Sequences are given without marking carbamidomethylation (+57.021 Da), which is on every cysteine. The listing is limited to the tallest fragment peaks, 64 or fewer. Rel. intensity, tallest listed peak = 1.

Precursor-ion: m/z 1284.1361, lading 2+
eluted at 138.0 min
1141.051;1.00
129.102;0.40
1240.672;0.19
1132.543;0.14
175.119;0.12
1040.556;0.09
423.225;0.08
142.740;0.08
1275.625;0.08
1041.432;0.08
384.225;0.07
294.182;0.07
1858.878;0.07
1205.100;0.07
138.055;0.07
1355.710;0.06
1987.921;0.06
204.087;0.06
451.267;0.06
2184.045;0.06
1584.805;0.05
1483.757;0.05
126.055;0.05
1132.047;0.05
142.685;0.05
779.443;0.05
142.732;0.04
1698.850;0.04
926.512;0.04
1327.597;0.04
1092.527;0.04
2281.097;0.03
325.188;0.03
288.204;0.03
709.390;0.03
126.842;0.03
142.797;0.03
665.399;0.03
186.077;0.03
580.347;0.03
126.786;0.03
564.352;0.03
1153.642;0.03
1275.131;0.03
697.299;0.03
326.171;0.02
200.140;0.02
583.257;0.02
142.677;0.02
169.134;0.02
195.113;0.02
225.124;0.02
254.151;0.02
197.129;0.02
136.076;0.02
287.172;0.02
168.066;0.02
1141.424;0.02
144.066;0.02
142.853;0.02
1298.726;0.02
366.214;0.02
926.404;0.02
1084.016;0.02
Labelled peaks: immonium Y = 136.08, int(PV-CO) = 169.13, y1 = 175.12, int(PP) = 195.11, int(PV) = 197.13, int(AK) = 200.14, b3 = 287.17, y2 = 288.20, int(PPV) = 294.18, int(PVE) = 326.17, b4-H2O = 366.21, b4 = 384.23, int(PPVE) = 423.23, y3 = 451.27, y4 = 564.35, b6 = 580.35, int(PPVEC) = 583.26, y5 = 665.40, int(PPVECN) = 697.30, b7 = 709.39, y6 = 779.44, y7 = 926.51, y8 = 1040.56, y18-NH3^2 = 1084.02, y18^2 = 1092.53, y19-H2O^2 = 1132.05, y19-NH3^2 = 1132.54, y19^2 = 1141.05, y9 = 1153.64, y20^2 = 1205.10, y10 = 1240.67, p-H2O^2 = 1275.13, p-NH3^2 = 1275.63, b12 = 1327.60, y11 = 1355.71, y12 = 1483.76, y13 = 1584.81, y14 = 1698.85, y15 = 1858.88, y16 = 1987.92, y18 = 2184.05, y19 = 2281.10
Candidate: SAKPPVECNTQDSINFNTLYLR (confident)
Formula: C111H175N31O37S
Monoisotopic mass: 2566.2486 Da
Precursor mass error: +3.5 ppm
Explained intensity: 73%
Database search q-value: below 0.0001
Protein: Protein sleepless (A0A8R1WQX7)
Residues: 89-110
Observed mass: 2566.258 Da
Residues whose order the peaks leave open: S1-A2, P5-V6

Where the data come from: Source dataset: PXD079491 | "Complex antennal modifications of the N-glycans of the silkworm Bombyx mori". The material is from Bombyx mori. Conditions of this sample: extract: HILIC glycopeptide enrichment, trypsin in-solution digest. Digestion: trypsin. Fragment spectra were generated by HCD and measured on Q Exactive HF.